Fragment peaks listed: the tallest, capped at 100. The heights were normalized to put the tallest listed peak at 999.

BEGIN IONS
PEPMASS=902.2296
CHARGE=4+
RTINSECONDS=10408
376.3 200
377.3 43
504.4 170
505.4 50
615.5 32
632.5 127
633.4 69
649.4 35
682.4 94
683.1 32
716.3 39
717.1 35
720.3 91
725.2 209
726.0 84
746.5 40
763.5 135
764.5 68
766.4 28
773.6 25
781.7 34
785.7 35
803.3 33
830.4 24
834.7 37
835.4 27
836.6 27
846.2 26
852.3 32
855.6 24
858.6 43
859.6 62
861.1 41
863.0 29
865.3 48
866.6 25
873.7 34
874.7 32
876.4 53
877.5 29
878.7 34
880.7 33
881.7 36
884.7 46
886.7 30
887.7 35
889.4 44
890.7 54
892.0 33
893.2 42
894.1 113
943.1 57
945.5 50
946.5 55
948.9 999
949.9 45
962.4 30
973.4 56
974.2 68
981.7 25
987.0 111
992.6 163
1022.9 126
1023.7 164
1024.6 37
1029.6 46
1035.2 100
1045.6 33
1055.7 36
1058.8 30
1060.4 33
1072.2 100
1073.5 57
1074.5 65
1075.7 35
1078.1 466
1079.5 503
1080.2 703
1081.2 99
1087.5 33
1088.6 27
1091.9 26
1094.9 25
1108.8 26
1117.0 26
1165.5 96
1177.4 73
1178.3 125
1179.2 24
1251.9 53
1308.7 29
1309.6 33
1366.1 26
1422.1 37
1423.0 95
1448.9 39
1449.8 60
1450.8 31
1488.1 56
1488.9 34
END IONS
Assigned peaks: {"376.3": "y1 +K(+229.16)", "504.4": "y2 +Q", "632.5": "y3 +Q", "763.5": "y4 +M", "1448.9": "y10", "725.2": "y10++", "1022.9": "b17++", "1079.5": "b18++ +L", "1165.5": "b9-H2O", "992.6": "a8", "505.4": "y2 13C", "633.4": "y3 13C", "764.5": "y4 13C"}
Call: (+229.16)-FDGILGMGYPHISVN(+0.98)NVLPVFDNLMQQK(+229.16)
Conf.: speculative
Could also be: (+229.16)-FDGILGMGYPHISVNN(+0.98)VLPVFDNLMQQK(+229.16), speculative
The peaks do not settle the modification site.
Measured neutral mass: 3604.889 Da

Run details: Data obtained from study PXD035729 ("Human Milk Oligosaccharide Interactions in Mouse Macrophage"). The sample under study is from Mus musculus. Experimental condition: strain: RAW 264.7; material: macrophage cells; extract: streptavidin enrichment of probe-crosslinked proteins. Proteolysis: trypsin. Fragmentation by CID. MS2 resolution: low (0.5 m/z tolerance).